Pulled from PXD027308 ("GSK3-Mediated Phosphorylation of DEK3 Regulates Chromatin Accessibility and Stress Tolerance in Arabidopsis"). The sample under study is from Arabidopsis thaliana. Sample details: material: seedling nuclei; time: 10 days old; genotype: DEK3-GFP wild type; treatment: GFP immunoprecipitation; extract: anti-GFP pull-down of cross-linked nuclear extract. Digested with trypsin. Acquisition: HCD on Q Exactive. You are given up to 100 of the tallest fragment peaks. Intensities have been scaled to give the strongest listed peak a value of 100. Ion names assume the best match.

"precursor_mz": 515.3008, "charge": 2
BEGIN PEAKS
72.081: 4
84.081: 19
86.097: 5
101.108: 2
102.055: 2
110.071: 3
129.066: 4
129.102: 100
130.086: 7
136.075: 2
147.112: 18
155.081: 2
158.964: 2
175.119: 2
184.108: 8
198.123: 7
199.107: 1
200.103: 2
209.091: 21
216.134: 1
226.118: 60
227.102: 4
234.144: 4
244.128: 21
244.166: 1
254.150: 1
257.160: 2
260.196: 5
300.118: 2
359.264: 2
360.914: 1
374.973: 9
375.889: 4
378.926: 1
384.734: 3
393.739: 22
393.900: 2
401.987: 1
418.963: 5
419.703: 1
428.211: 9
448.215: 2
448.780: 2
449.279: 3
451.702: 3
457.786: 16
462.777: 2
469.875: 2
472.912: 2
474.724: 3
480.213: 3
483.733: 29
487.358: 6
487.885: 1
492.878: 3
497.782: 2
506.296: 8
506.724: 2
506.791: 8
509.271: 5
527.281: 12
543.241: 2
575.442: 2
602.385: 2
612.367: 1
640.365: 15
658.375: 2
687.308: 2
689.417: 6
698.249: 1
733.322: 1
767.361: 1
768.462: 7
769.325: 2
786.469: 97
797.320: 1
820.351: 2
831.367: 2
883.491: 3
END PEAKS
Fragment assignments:
y1 +K	147.112
y2 +L	260.196
y3 +V	359.264
y4 +K	487.358
y5 +D	602.385
y6 +S	689.417
y7 +P	786.469
y7 2+	393.739
y8 2+ +K	457.786
b2 +DK	244.128
b4 +PS	428.211
b5 +D	543.241
b8 +KVL	883.491
y1-H2O	129.102
y1-NH3	130.086
y7-H2O	768.462
y7-H2O 2+	384.734
y8-H2O 2+	448.780
b2-H2O	226.118
b2-NH3	227.102
a2	216.134
precursor-H2O 2+	506.296
precursor-NH3 2+	506.791
PSD internal	300.118
PSDKV internal	527.281
PSDKVL internal	640.365
imm(V)	72.081
imm(K-NH3)	84.081
imm(L/I)	86.097
imm(K)	101.108
Suggested sequence: DKPSDKVLK (prob. 0.99)
Formula: C45H80N12O15 | Precursor mass error: +0.4 ppm | Matched intensity: 73% | Bonds covered: 8 of 8 | Order taken from the database: none